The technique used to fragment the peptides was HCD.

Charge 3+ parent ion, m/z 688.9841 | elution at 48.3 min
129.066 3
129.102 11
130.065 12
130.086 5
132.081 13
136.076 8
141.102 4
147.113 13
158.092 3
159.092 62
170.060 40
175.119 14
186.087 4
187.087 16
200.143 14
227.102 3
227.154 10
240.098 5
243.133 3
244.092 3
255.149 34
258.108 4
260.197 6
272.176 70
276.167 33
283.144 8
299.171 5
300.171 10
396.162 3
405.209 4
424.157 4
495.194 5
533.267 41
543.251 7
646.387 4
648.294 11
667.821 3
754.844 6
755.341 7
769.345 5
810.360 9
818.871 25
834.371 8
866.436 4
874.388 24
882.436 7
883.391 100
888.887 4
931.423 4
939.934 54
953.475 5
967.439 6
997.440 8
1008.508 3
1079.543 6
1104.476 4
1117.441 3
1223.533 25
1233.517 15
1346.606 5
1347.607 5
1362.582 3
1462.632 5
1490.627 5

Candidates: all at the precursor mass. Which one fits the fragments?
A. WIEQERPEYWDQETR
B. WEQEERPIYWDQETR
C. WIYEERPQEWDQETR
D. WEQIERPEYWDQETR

Candidate A: WIEQERPEYWDQETR.

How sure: near certain
Assigned peaks:
136.076	immonium Y
158.092	y1-NH3
159.092	immonium W
175.119	y1
227.102	PE internal
240.098	EQ-H2O internal
243.133	IE internal
244.092	DQ internal
258.108	EQ internal
272.176	a2
276.167	y2
300.171	b2
405.209	y3
533.267	y4
543.251	EQER internal
648.294	y5
754.844	y11²⁺
755.341	y11²⁺ 13C
810.360	y12-NH3²⁺
818.871	y12²⁺
834.371	y6
874.388	y13-H2O²⁺
883.391	y13²⁺
931.423	y14-NH3²⁺
939.934	y14²⁺
997.440	y7
1223.533	y9